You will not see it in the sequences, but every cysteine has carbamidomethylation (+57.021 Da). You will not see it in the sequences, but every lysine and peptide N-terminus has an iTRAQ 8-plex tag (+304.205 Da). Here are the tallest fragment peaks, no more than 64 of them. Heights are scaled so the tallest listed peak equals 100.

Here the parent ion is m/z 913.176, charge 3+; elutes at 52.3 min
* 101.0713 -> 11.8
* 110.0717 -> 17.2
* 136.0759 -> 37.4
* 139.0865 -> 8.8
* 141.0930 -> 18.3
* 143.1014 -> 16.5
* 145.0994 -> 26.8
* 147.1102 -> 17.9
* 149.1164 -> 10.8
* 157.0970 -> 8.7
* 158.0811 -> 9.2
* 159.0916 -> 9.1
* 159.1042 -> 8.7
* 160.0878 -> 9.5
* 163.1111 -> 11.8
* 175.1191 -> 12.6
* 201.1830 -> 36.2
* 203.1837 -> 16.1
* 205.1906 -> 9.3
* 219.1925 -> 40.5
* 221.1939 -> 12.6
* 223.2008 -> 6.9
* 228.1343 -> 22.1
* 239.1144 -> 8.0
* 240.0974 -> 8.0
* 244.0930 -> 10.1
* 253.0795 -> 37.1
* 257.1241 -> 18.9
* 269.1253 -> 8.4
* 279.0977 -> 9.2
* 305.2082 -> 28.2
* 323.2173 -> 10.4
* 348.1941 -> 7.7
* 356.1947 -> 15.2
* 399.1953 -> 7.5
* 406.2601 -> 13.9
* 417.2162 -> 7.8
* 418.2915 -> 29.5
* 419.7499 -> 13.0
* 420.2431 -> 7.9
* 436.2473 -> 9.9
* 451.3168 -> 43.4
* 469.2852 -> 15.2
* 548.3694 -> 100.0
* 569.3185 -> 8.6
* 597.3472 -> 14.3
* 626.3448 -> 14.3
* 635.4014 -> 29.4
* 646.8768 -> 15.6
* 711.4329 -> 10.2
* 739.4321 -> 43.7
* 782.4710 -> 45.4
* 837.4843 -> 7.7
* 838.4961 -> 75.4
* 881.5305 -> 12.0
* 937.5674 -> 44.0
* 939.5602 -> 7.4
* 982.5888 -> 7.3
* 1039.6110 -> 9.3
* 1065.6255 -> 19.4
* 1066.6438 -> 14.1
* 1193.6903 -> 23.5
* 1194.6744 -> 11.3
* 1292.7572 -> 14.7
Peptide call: TYGLVVQQVYDQGTVFSPK
Match confidence: 99%
Modified residues: only the fixed ones | Molecular formula: C112[13C]14H197N29[15N]2O36 | Matched intensity: 53% | Cleavages seen: 16 of 18 | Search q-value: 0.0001 | Protein's organism: Penaeus vannamei | Specificity: one end was not made by the enzyme
Fragment ions:
101.0713	imm(Q)
136.0759	imm(Y)
228.1343	int(VQ)
244.0930	int(DQ)
257.1241	int(QQ)
279.0977	int(YD)
348.1941	int(TVF)
356.1947	int(VQQ)
406.2601	b(1)+
451.3168	y(1)+
548.3694	y(2)+
569.3185	b(2)+
626.3448	b(3)+
635.4014	y(3)+
711.4329	a(4)+
739.4321	b(4)+
782.4710	y(4)+
838.4961	b(5)+
881.5305	y(5)+
937.5674	b(6)+
982.5888	y(6)+
1039.6110	y(7)+
1065.6255	b(7)+
1193.6903	b(8)+
1292.7572	b(9)+

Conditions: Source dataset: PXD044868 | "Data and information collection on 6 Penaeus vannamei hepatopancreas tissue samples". The sample derives from Penaeus vannamei. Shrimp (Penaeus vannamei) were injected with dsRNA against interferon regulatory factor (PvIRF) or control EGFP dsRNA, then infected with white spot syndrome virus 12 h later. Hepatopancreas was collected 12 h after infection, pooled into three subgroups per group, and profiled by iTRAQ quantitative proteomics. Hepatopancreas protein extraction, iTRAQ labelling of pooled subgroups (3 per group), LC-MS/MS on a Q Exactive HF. Sample conditions: material: hepatopancreas; treatment: white spot syndrome virus infection; time: 12 h post infection. Digested with trypsin. Data acquired on Q Exactive HF.